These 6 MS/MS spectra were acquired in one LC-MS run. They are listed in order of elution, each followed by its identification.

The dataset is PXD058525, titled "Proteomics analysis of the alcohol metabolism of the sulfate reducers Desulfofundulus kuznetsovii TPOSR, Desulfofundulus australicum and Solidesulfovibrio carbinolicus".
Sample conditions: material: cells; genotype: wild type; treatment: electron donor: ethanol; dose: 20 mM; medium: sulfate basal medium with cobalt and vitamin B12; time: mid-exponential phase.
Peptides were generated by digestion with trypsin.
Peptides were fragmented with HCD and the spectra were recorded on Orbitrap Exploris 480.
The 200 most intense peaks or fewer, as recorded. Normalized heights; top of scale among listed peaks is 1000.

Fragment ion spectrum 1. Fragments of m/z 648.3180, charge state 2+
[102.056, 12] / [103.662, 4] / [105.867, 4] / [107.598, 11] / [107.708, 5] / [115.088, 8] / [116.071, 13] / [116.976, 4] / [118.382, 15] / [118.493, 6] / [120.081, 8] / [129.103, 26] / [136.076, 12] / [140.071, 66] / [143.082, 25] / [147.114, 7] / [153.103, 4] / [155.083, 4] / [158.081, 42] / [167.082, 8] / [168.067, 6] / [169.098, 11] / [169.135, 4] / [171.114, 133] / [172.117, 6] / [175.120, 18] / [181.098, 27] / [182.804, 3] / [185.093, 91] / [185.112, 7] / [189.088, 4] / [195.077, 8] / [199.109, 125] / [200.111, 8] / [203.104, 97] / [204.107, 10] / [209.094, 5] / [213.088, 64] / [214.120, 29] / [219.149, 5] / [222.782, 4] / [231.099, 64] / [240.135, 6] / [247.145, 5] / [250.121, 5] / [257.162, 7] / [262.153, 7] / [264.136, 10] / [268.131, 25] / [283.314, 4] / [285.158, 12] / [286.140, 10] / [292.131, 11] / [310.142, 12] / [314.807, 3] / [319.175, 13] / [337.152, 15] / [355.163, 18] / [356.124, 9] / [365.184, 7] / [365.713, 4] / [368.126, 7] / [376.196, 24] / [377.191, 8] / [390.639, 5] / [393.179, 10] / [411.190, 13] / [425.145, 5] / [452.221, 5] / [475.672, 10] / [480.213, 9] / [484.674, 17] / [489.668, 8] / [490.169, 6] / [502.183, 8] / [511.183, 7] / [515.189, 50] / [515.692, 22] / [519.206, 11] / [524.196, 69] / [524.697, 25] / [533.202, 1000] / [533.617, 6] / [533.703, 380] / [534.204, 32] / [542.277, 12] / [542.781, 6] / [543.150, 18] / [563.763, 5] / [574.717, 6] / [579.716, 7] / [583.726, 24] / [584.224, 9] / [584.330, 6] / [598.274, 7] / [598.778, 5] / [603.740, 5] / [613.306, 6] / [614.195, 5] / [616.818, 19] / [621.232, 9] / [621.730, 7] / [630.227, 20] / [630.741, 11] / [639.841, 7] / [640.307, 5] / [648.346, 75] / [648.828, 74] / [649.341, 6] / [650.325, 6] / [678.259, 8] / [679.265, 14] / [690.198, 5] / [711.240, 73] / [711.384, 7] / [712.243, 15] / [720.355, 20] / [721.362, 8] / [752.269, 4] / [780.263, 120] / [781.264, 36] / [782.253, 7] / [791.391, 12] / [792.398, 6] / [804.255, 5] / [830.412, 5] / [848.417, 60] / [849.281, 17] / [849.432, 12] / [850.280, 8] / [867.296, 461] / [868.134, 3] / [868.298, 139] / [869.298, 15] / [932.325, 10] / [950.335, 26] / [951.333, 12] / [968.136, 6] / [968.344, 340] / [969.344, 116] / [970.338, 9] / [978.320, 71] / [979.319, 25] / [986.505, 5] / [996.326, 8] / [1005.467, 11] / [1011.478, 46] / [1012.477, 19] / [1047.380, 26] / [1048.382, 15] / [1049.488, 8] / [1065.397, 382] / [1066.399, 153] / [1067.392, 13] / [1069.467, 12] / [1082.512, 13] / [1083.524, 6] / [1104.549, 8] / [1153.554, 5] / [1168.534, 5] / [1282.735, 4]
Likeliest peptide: AAAAYGASEISER
Confidence: strong
Error: +4.7 ppm
Bond coverage: 7 of 12
Measured neutral mass: 1294.621 Da
Marked peaks: 175.120: y1, 720.355: y6, 791.391: y7, 848.417: y8, 1011.478: y9, 1082.512: y10, 1153.554: y11, 143.082: b2, 214.120: b3, 285.158: b4, 830.412: y8-H2O, 115.088: a2, 257.162: a4, 102.056: immonium E, 136.076: immonium Y, 721.362: y6 iso1, 792.398: y7 iso1, 1012.477: y9 iso1, 1083.524: y10 iso1

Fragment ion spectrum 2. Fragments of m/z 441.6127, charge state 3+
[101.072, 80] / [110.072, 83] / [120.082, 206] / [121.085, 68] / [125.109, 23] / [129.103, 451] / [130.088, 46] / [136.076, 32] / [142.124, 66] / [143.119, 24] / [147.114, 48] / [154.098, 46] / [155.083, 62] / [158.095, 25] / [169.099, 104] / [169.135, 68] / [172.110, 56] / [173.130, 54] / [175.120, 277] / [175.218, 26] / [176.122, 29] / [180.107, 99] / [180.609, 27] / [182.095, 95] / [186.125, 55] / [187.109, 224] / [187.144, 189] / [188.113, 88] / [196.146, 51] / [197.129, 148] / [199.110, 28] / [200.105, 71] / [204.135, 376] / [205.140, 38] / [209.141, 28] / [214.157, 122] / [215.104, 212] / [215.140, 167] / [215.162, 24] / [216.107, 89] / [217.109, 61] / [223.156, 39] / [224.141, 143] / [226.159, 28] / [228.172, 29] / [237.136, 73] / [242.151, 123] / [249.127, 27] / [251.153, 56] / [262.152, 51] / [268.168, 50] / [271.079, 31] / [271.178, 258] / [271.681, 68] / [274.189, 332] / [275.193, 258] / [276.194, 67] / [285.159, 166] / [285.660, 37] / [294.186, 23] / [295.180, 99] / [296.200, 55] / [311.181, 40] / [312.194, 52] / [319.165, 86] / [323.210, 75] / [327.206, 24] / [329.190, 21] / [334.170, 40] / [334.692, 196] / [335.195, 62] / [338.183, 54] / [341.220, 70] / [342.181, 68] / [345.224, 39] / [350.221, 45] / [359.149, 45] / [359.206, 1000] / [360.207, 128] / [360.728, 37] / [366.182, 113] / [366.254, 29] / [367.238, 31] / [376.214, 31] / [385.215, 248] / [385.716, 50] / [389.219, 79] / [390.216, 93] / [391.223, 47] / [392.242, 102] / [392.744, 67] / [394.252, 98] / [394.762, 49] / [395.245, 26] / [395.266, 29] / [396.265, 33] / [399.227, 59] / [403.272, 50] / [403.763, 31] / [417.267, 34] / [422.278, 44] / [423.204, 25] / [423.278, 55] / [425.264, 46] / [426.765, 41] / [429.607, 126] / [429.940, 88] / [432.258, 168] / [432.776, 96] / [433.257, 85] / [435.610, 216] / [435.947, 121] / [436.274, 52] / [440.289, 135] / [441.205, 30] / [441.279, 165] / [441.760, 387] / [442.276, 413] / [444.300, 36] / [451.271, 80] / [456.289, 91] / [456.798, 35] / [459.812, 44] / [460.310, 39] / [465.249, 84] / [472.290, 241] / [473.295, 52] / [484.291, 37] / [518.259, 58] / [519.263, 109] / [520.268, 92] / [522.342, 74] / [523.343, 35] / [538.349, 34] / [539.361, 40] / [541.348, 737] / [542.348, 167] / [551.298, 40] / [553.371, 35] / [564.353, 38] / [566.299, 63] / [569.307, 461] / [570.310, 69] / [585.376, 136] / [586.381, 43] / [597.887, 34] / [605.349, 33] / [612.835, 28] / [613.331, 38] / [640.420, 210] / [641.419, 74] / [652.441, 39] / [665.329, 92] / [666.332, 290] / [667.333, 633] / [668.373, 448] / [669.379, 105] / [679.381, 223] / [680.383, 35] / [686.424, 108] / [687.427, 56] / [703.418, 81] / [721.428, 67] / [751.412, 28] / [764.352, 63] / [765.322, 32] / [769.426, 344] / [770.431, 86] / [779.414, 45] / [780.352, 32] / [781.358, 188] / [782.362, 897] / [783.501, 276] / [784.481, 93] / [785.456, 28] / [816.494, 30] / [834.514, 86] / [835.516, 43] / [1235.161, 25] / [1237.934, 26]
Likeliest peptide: QALVKPTLIPSR
Confidence: very strong
Error: +6.1 ppm
Bond coverage: 10 of 11
Measured neutral mass: 1321.816 Da
Marked peaks: 175.120: y1, 262.152: y2, 359.206: y3, 180.107: y3++, 472.290: y4, 585.376: y5, 686.424: y6, 392.242: y7++, 456.289: y8++, 597.887: y11++, 200.105: b2, 158.095: y1-NH3, 342.181: y3-NH3, 182.095: b2-H2O, 295.180: b3-H2O, 522.342: b5-H2O, 721.428: b7-NH3, 360.728: b7-H2O++, 834.514: b8-NH3, 417.267: b8-H2O++, 101.072: a1, 172.110: a2, 435.610: p-H2O+++, 312.194: internal-PTL, 327.206: internal-KPT, 440.289: internal-KPTL, 176.122: y1 iso1, 180.609: y3++ iso1, 360.207: y3 iso1, 392.744: y7++ iso1, 435.947: p-H2O+++ iso1, 473.295: y4 iso1, 523.343: b5-H2O iso1, 586.381: y5 iso1, 687.427: y6 iso1, 835.516: b8-NH3 iso1
Likely also present: VDFEDVR, charge 2, m/z 440.22; its peaks: 215.104: b2, 274.189: y2, 389.219: y3, 518.259: y4, 665.329: y5, 780.352: y6

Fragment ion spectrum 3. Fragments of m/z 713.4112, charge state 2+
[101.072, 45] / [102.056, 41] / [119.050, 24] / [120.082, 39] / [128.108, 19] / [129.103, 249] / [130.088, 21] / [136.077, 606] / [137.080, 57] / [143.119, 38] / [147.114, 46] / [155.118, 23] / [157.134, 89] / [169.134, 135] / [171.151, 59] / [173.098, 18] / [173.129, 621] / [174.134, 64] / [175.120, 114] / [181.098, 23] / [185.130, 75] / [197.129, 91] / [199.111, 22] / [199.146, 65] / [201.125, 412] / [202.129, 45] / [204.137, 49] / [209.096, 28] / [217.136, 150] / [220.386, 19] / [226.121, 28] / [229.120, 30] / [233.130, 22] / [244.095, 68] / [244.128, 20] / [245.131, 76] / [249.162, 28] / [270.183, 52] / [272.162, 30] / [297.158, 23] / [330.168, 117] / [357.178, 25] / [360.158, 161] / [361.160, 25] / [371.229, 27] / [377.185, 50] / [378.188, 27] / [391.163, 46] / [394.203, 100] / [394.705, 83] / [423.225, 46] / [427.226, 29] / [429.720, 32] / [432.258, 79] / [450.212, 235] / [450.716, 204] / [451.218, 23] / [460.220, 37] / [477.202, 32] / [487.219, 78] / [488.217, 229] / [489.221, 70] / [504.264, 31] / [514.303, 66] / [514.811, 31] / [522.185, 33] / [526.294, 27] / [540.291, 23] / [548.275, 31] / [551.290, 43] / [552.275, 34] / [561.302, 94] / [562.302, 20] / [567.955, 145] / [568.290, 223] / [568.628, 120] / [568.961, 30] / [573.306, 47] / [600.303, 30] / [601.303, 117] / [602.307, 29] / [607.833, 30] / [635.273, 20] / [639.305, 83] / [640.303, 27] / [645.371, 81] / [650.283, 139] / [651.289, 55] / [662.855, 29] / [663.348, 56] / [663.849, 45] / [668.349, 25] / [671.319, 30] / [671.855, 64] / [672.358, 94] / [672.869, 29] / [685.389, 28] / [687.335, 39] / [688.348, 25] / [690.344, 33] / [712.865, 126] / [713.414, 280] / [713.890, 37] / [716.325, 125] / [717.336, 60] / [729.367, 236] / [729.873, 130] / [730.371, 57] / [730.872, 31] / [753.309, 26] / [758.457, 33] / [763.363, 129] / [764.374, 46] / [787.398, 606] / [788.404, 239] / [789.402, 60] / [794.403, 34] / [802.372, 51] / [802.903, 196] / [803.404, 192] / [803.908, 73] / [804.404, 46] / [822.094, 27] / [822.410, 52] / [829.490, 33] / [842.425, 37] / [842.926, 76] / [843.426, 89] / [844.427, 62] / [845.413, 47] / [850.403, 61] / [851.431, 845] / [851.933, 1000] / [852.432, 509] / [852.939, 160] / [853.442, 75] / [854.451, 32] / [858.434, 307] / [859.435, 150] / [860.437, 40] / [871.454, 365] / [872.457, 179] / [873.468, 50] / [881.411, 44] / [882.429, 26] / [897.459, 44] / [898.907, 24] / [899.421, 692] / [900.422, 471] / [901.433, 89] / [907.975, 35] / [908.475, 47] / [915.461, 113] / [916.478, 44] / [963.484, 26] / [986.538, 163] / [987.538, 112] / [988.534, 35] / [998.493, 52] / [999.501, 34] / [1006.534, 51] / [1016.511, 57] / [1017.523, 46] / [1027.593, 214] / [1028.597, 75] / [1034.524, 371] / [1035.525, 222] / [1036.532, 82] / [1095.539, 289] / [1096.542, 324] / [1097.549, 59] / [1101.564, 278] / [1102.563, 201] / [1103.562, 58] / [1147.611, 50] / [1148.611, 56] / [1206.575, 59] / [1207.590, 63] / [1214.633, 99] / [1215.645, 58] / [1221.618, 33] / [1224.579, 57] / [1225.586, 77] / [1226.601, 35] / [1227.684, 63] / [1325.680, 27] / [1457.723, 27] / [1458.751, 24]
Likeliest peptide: VVAEPTALGASLAAR
Confidence: strong
Error: +6.4 ppm
Bond coverage: 7 of 14
Measured neutral mass: 1424.808 Da
Marked peaks: 175.120: y1, 645.371: y7, 758.457: y8, 829.490: y9, 1027.593: y11, 514.303: y11++, 1227.684: y13, 199.146: b2, 270.183: b3, 171.151: a2, 713.414: p++, 102.056: immonium E, 1028.597: y11 iso1

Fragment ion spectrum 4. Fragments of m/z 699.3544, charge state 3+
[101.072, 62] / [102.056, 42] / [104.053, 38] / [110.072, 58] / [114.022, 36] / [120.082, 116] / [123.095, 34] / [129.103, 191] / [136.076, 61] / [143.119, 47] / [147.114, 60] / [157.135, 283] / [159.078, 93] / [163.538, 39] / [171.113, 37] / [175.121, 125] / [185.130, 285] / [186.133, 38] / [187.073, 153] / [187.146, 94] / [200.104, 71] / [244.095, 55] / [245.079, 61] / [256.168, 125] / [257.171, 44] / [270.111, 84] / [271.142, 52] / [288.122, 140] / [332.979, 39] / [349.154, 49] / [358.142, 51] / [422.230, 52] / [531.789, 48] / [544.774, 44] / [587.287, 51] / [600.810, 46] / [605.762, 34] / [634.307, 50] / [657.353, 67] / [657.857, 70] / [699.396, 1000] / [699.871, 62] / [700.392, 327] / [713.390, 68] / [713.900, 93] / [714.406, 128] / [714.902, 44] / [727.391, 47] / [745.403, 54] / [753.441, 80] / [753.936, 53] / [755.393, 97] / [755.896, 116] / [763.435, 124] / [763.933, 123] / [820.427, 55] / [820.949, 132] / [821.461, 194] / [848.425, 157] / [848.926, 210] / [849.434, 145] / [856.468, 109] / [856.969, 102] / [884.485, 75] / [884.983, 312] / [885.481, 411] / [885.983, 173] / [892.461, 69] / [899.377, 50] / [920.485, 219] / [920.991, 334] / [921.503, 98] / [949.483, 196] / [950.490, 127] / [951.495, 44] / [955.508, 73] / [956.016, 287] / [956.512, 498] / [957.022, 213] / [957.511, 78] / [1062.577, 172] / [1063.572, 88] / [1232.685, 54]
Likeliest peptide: GETLGEGGYAVLGFTEKPDR
Confidence: strong
Error: +9.1 ppm
Bond coverage: 9 of 19
Measured neutral mass: 2095.041 Da
Marked peaks: 175.121: y1, 892.461: y7, 949.483: y8, 1062.577: y9, 531.789: y9++, 1232.685: y11, 755.393: y14++, 848.425: y16++, 955.508: y18++, 187.073: b2, 288.122: b3, 270.111: b3-H2O, 159.078: a2, 244.095: internal-GEG, 349.154: internal-GGYA, 102.056: immonium E, 120.082: immonium F, 136.076: immonium Y, 755.896: y14++ iso1, 848.926: y16++ iso1, 849.434: y16++ iso2, 950.490: y8 iso1, 951.495: y8 iso2, 1063.572: y9 iso1

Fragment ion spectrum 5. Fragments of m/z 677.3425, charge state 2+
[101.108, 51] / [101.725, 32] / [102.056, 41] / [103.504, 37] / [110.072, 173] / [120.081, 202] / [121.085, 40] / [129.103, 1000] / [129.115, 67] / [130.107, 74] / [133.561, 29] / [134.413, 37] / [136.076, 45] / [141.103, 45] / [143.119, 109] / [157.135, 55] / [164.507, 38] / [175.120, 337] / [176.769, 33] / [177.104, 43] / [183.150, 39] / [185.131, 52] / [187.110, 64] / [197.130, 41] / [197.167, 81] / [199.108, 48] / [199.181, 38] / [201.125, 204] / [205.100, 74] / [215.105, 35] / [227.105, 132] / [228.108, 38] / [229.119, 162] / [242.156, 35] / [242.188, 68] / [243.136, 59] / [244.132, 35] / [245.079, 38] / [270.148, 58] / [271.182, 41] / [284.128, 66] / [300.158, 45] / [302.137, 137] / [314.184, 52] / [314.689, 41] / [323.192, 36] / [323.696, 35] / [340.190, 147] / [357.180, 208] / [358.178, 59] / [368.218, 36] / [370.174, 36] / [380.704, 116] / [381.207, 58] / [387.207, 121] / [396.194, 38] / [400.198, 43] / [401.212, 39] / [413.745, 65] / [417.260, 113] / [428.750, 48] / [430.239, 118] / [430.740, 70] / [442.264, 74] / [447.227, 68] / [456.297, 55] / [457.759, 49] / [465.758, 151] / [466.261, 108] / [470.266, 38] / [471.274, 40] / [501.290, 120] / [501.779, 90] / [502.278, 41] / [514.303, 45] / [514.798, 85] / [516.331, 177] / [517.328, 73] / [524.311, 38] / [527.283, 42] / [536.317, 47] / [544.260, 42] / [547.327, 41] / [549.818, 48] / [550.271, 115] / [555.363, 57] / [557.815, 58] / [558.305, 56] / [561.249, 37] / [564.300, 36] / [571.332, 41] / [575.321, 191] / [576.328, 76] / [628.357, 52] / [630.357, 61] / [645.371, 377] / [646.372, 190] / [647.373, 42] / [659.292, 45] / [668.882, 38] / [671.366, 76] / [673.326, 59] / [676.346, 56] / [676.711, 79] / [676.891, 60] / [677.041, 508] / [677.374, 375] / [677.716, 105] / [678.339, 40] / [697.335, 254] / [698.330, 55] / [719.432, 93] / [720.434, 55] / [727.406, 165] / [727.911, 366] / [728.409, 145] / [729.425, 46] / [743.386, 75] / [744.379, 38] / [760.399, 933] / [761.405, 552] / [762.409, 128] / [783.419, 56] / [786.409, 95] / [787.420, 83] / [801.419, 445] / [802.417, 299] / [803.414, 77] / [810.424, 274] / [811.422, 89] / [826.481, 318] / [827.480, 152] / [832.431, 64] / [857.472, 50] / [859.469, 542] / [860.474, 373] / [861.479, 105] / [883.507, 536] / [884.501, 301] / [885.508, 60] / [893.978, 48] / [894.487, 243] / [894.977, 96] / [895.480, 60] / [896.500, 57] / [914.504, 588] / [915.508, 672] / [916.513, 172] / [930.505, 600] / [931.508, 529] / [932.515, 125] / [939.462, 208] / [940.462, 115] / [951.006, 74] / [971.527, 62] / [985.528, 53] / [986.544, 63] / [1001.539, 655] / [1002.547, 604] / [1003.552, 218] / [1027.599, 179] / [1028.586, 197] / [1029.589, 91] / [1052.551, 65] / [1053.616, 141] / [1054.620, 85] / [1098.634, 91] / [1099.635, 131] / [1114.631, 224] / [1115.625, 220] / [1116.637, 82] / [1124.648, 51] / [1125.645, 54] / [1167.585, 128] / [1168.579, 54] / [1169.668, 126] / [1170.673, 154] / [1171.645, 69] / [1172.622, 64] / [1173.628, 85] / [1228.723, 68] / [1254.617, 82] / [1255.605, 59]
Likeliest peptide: VSDLELFYPDR
Confidence: strong
Error: +6.8 ppm
Bond coverage: 9 of 10
Measured neutral mass: 1352.670 Da
Marked peaks: 175.120: y1, 387.207: y3, 550.271: y4, 697.335: y5, 810.424: y6, 939.462: y7, 1052.551: y8, 1167.585: y9, 1254.617: y10, 187.110: b2, 302.137: b3, 544.260: b5, 370.174: y3-NH3, 284.128: b3-H2O, 786.409: b7-H2O, 102.056: immonium E, 120.081: immonium F, 129.115: immonium R, 136.076: immonium Y, 121.085: immonium F iso1, 811.422: y6 iso1, 940.462: y7 iso1, 1168.579: y9 iso1
Likely also present: KIGFEPELLAAVDEVNKR, charge 3, m/z 676.71; its peaks: 242.188: b2, 417.260: y3, 516.331: y4, 575.321: b5, 645.371: y5, 760.399: y6, 801.419: b7, 859.469: y7, 914.504: b8, 930.505: y8, 1027.599: b9, 1098.634: b10, 1114.631: y10, 1169.668: b11

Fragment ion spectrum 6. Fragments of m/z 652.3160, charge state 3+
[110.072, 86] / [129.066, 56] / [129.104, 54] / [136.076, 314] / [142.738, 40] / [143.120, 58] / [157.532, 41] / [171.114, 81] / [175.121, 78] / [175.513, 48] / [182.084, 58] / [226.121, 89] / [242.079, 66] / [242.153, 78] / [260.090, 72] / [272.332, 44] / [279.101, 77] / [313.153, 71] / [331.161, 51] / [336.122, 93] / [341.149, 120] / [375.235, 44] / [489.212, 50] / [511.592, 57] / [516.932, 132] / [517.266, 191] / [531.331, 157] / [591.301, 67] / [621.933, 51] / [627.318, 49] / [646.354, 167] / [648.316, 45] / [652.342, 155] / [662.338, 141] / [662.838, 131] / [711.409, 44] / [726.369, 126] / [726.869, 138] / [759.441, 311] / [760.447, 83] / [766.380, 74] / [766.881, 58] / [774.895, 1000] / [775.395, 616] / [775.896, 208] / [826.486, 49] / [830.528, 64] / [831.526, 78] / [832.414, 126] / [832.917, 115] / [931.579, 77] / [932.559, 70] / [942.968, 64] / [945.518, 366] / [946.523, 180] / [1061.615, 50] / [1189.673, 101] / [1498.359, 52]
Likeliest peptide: AGYDPQAAVTFWEGMRR
Confidence: very strong
Error: +5.4 ppm
Bond coverage: 7 of 16
Measured neutral mass: 1953.926 Da
Marked peaks: 175.121: y1, 591.301: y9++, 662.338: y11++, 726.369: y12++, 774.895: y13++, 832.414: y14++, 129.066: b2, 766.380: y13-NH3++, 242.153: internal-AAV, 336.122: internal-GYD, 341.149: internal-DPQ, 136.076: immonium Y, 662.838: y11++ iso1, 726.869: y12++ iso1, 766.881: y13-NH3++ iso1, 775.395: y13++ iso1, 775.896: y13++ iso2, 832.917: y14++ iso1
Likely also present: GDSVWLDGVLSR, charge 2, m/z 652.34; its peaks: 260.090: b3, 375.235: y3, 531.331: y5, 646.354: y6, 759.441: y7, 945.518: y8